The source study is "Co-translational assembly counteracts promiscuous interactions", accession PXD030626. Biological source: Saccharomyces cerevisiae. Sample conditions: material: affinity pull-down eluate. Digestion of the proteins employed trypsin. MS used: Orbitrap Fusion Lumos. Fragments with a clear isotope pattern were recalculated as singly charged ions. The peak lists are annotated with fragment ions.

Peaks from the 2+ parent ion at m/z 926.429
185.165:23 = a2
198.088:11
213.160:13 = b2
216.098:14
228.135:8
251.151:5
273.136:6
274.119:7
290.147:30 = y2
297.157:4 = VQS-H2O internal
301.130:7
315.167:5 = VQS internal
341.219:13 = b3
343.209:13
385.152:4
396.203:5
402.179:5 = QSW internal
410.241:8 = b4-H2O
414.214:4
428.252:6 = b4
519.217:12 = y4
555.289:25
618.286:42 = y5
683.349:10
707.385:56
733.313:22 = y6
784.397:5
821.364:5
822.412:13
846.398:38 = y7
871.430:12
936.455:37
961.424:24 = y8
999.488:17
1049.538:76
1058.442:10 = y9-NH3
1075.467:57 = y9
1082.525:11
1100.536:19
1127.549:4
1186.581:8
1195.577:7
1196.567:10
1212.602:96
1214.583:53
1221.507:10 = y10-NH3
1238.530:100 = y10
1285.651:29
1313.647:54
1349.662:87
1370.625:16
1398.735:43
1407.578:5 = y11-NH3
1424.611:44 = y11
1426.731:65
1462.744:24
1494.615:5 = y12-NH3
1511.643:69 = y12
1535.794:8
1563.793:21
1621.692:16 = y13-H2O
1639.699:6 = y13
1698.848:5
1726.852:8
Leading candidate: IVQSWYNDLDVNDDR 0.99
Modifications: none
Share of listed intensity explained: 39%
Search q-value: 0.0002